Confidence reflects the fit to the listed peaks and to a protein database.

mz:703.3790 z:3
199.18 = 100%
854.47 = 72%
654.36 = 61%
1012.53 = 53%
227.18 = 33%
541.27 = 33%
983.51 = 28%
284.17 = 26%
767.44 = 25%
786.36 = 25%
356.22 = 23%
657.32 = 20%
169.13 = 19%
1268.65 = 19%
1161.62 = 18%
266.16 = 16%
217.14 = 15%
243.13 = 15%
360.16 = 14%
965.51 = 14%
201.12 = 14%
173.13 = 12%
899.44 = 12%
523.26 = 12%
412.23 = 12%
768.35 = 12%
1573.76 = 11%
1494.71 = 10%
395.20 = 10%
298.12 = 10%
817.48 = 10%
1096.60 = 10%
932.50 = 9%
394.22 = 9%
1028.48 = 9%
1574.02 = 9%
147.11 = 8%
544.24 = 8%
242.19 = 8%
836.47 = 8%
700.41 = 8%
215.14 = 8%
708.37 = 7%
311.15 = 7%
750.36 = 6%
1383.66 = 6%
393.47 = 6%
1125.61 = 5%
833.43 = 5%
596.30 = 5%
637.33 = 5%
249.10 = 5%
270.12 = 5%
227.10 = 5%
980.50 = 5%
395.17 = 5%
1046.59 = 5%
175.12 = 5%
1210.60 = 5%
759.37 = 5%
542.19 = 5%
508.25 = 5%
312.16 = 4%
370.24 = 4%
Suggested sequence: LIELKQDGDLESLLEQHK, 99%
Theoretical neutral mass: 2107.1161 Da | Precursor mass error: -0.4 ppm | Protein: Thioredoxin (Q8T9N5) | Location: 4-21 | Measured neutral mass: 2107.115 Da | Order taken from the database: L4-Q6, G8-D9
Peaks accounted for:
147.11	y1+
173.13	int SL-CO
199.18	a2+
201.12	int SL
215.14	int IE-CO
227.18	b2+
242.19	int LK
243.13	int IE
266.16	y2-H2O+
284.17	y2+
356.22	b3+
370.24	int LKQ
394.22	y3-H2O+
395.17	int EQH
395.20	y3-NH3+
412.23	y3+
508.25	int LEQH
523.26	y4-H2O+
541.27	y4+
637.33	y5-NH3+
654.36	y5+
767.44	y6+
836.47	y7-H2O+
854.47	y7+
965.51	y8-H2O+
983.51	y8+
1012.53	b9+
1096.60	y9+
1125.61	b10+
1268.65	y11+
1383.66	y12+
1494.71	y13-NH3+

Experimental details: The biological material was derived from Schistosoma mansoni. Recorded for this sample: material: esophageal fragment; time: adult, 45 days after mouse infection. The digestion used trypsin.